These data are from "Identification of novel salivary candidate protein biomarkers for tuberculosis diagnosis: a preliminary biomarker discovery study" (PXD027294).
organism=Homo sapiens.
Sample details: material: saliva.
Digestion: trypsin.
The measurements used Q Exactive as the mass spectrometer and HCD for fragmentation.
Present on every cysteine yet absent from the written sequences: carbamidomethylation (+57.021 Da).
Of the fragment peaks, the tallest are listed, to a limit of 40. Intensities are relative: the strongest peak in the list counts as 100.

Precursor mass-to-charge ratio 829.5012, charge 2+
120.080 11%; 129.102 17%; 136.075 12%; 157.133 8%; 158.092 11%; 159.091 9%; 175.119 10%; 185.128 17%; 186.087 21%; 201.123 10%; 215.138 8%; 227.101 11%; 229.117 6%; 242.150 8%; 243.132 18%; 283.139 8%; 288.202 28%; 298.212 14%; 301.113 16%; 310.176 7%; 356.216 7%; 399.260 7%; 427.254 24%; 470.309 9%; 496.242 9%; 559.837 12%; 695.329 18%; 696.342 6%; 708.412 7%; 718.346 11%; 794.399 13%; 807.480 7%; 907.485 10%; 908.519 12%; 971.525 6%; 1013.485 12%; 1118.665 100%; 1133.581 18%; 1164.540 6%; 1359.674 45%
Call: ALLEIPLTVTHPVVR (almost certain, 99%)
Chemical formula: C77H132N20O20 | Theoretical neutral mass: 1656.9927 Da | Mass error: -2.9 ppm | Bond coverage: 9 of 14 | Taxon: Homo sapiens | Observed mass: 1656.988 Da | Specificity: one end was not made by the enzyme
Peak identities:
mz,ion
157.133,a2
158.092,y1-NH3
175.119,y1
185.128,b2
298.212,b3
356.216,int. LLE
399.260,a4
427.254,b4
470.309,y4
559.837,y10++
708.412,y6
807.480,y7
908.519,y8
1118.665,y10